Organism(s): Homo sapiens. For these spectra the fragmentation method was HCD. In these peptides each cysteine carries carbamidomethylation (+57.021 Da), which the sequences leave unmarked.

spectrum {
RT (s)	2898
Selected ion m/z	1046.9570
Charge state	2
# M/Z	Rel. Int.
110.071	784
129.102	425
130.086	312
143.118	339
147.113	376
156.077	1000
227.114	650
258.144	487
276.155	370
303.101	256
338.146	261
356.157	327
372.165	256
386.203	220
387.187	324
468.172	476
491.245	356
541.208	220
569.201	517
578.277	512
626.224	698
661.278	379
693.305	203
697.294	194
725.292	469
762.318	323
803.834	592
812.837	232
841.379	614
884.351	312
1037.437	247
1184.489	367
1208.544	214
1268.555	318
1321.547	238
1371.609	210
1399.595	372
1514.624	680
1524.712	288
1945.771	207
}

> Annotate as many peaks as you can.
156.08 y1 +H; 227.11 y2 +A; 356.16 y3 +E; 1524.71 y14; 303.10 b2 +(ac)-ME; 569.20 b4 +EH; 626.22 b5 +G; 725.29 b6 +V; 1184.49 b10; 1321.55 b11 +H; 661.28 b11++; 762.32 b13++ +MA; 812.84 b14++ +T; 338.15 y3-H2O; 1037.44 b9-H2O; 803.83 b14-H2O++; 541.21 a4; 697.29 a6; 258.14 internal GVT; 386.20 internal GVTQ; 110.07 H immonium

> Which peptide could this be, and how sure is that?
(ac)-MEEHGVTQTEHMATIEAH
Probability correct: 0.99
Could also be: nothing close